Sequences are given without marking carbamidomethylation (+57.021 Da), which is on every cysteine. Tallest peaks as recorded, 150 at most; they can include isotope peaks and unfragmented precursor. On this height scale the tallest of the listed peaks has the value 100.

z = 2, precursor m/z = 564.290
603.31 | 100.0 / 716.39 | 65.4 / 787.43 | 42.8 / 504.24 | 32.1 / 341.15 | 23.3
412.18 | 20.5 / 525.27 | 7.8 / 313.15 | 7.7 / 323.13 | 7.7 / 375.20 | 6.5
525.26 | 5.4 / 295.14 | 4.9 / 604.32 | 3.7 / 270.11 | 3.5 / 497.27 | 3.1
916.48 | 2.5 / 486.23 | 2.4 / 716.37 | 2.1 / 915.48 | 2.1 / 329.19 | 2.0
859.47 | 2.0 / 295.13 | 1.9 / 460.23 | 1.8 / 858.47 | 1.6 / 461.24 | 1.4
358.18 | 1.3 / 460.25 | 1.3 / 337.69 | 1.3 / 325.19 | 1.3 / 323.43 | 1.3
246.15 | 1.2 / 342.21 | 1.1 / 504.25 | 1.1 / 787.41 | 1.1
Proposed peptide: (-17.03)-QASAAIVEEAR
Match probability: 0.99
Mods: cyclisation to pyroglutamate on the N-terminus; Elemental formula: C47H78N14O18; Calculated mass: 1126.5619 Da; Backbone bonds with an ion: 7 of 10; Neutral mass: 1126.565 Da; Residues the ladder does not order: Q1-S3, A10-R11
Fragment annotation: y2 = 246.15 | y3 = 375.20 | y4 = 504.24 | y5 = 603.31 | y6 = 716.39 | y7 = 787.43 | y8 = 858.47 | b3 = 270.11 | b4 = 341.15 | b5 = 412.18 | b6 = 525.26 | y3-NH3 = 358.18 | y4-H2O = 486.23 | b4-H2O = 323.13 | a4 = 313.15 | a6 = 497.27

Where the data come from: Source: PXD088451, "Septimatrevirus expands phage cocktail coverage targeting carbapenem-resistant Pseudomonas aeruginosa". Septimatrevirus and Pbunavirus phages were isolated and characterized for host range against carbapenem-resistant Pseudomonas aeruginosa, cytotoxicity and cocktail stability. Proteomics was used to characterize a purified phage preparation (virion proteins); a single run is deposited. Proteolytic enzyme: trypsin. The instrument was timsTOF HT.